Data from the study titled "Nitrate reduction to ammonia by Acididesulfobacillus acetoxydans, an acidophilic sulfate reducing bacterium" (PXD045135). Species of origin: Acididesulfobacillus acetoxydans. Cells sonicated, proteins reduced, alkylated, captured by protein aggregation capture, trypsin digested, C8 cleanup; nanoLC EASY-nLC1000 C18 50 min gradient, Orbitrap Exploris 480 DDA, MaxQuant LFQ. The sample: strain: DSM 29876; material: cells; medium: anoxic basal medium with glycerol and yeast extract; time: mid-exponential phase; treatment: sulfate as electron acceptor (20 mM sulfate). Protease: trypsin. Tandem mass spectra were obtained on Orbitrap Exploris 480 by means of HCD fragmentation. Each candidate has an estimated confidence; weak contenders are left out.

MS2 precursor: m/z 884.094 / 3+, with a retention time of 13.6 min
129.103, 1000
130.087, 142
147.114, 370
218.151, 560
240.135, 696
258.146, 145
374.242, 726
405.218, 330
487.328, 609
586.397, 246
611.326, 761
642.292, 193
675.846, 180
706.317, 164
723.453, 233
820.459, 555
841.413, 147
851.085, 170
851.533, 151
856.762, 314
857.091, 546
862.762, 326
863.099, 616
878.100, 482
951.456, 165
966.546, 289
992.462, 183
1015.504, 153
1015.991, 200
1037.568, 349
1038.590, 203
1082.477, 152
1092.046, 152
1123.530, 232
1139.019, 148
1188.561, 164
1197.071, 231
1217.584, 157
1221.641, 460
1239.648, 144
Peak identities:
y1: 147.114
y2: 218.151
y4: 374.242
y5: 487.328
y6: 586.397
y7: 723.453
y9: 966.546
y10: 1037.568
y11: 1239.648
y17(2+): 951.456
y18(2+): 1015.504
y20(2+): 1123.530
y21(2+): 1197.071
b2: 258.146
b3: 405.218
b8: 992.462
b11(2+): 642.292
b12(2+): 706.317
b18(2+): 1082.477
b19(2+): 1139.019
y1-H2O: 129.103
y1-NH3: 130.087
y11-H2O: 1221.641
y11-H2O(2+): 611.326
y12-NH3(2+): 675.846
y21-NH3(2+): 1188.561
b2-H2O: 240.135
parent-CH4SO(3+): 862.762
parent-H2O(3+): 878.100
parent-CH4SO(3+) M+1: 863.099
Best match: EKFSEKNESGM[Oxidation]QW[Oxidation]ADQHVIGVAK [0.90]
Mods: oxidation on M11 and oxidation on W13
Monoisotopic mass: 2649.2493 Da
Backbone bonds with an ion: 15 of 22
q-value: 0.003
Source protein: Ferritin- like diiron domain protein (DEACI_0288, A0A8S0WDX7)
Species: Acididesulfobacillus acetoxydans
Neutral mass: 2649.260 Da
Order not fixed by the main ion series: E1-K2, S4-E5, N7-E8, S9-M11, D15-Q16, G20-V21